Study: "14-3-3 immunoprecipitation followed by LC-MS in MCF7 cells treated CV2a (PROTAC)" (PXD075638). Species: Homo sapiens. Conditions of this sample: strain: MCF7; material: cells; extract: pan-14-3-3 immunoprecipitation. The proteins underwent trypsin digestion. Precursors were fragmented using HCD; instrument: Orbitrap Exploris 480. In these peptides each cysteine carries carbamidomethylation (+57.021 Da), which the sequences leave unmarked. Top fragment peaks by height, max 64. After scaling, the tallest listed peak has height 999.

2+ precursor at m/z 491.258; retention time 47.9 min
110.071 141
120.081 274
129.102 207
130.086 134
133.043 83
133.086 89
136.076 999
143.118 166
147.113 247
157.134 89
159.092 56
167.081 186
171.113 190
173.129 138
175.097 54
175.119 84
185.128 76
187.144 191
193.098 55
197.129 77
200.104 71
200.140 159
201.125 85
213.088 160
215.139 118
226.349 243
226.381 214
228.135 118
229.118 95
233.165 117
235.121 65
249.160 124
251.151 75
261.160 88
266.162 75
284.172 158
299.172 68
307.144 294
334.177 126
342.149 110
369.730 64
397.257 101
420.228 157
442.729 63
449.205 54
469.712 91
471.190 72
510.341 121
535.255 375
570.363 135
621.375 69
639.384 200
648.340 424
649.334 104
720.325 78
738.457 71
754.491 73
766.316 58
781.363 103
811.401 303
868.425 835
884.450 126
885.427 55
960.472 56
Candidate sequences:
* LGYLDLCK [99%]
Modifications: only the fixed ones
Molecular formula: C44H72N10O13S
Share of listed intensity explained: 48%
From protein: Protein phosphatase Slingshot homolog 2 (SSH2, Q76I76)
Species: Homo sapiens
Neutral mass: 980.501 Da
Order taken from the database: none
Peak labels: [(147.11, "y1"), (307.14, "y2"), (420.23, "y3"), (535.26, "y4"), (648.34, "y5"), (811.40, "y6"), (868.43, "y7"), (171.11, "b2"), (334.18, "b3"), (129.10, "y1-H2O"), (130.09, "y1-NH3"), (143.12, "a2"), (201.13, "internal-LD-CO"), (229.12, "internal-LD"), (449.21, "internal-GYLD"), (133.04, "immonium C(cam)"), (136.08, "immonium Y")]